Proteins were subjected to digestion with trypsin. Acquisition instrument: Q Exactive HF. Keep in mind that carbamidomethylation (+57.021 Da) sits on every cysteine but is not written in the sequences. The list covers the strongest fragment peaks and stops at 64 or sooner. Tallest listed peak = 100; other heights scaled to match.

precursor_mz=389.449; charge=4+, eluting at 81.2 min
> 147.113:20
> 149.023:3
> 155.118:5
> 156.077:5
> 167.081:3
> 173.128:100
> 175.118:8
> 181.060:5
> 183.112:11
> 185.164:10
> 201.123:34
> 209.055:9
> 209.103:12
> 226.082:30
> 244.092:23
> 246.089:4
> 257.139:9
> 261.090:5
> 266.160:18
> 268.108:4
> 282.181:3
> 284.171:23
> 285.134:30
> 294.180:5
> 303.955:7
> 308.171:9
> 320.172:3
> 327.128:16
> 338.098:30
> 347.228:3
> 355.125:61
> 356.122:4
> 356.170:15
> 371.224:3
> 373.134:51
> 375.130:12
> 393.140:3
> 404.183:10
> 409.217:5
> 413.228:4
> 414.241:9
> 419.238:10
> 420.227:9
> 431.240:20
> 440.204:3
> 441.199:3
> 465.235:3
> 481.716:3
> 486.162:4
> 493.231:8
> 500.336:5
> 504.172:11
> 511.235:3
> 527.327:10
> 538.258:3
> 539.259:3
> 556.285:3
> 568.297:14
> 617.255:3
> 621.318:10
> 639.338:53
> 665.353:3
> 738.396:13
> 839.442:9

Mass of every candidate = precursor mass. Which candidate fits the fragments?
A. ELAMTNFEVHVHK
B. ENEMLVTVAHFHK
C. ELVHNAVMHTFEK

Select B (ENEMLVTVAHFHK).

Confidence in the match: 0.99
What each peak is:
  147.113 y_1+
  173.128 internal-VT-CO
  183.112 internal-VT-H2O
  201.123 internal-VT
  209.103 internal-AH
  226.082 b_2-H2O+
  244.092 b_2+
  257.139 internal-HF-CO
  261.090 internal-EM
  266.160 y_2-H2O+
  284.171 y_2+
  285.134 internal-HF
  308.171 internal-VAH
  320.172 y_5++
  355.125 b_3-H2O+
  356.170 internal-AHF
  371.224 internal-VTVA
  373.134 b_3+
  375.130 internal-NEM
  409.217 internal-TVAH
  413.228 y_3-H2O+
  420.227 y_7++
  431.240 y_3+
  486.162 b_4-H2O+
  493.231 internal-AHFH
  504.172 b_4+
  568.297 y_4+
  617.255 b_5+
  639.338 y_5+
  738.396 y_6+
  839.442 y_7+